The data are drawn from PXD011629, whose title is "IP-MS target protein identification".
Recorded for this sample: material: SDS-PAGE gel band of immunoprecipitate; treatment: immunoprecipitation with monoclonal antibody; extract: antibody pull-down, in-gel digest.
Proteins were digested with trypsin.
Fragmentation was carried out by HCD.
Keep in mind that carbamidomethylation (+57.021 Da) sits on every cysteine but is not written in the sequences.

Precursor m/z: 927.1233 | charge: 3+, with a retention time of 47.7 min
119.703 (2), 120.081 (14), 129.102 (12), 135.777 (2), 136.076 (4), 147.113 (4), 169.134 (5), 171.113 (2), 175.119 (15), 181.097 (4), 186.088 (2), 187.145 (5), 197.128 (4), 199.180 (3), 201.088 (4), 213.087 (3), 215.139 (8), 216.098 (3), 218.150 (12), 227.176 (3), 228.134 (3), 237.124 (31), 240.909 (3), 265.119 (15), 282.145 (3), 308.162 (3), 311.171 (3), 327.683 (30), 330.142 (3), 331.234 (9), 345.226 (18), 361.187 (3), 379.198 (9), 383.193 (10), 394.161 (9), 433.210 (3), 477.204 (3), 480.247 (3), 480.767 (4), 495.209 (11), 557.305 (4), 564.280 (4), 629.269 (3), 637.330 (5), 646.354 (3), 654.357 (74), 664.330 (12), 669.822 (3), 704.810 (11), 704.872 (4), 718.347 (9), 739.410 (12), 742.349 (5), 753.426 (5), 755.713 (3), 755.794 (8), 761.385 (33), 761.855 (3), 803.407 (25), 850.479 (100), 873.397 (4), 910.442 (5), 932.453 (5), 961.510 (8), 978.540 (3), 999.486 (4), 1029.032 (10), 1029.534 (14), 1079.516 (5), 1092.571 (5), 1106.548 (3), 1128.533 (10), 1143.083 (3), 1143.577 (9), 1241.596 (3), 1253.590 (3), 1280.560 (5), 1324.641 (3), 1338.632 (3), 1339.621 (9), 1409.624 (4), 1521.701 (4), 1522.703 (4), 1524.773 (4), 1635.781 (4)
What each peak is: {"y1+": 175.119, "y3+": 345.226, "y5+": 557.305, "y6+": 654.357, "y6++": 327.683, "y7+": 753.426, "y8+": 850.479, "y9+": 978.540, "y10+": 1092.571, "y14+": 1524.773, "y22++": 1143.083, "b2+": 265.119, "b3+": 394.161, "b4+": 495.209, "b8+": 873.397, "y6-NH3+": 637.330, "y9-NH3+": 961.510, "y9-H2O++": 480.767, "a2+": 237.124, "PV-CO internal": 169.134, "GL internal": 171.113, "PV internal": 197.128, "DP internal": 213.087, "PPS internal": 282.145, "SNQ internal": 330.142, "PPPS internal": 379.198, "PGLD internal": 383.193, "PTFS internal": 433.210, "PGLDP internal": 480.247, "imm. F": 120.081, "imm. Y": 136.076, "y22++ isotope": 1143.577}
Sequence: TYETPPPSPGLDPTFSNQPVPPDAVR
Confidence: confident
Modified residues: none | Calculated monoisotopic mass: 2778.3501 Da | Explained intensity: 56% | Bonds covered: 13 of 25 | Observed mass: 2778.348 Da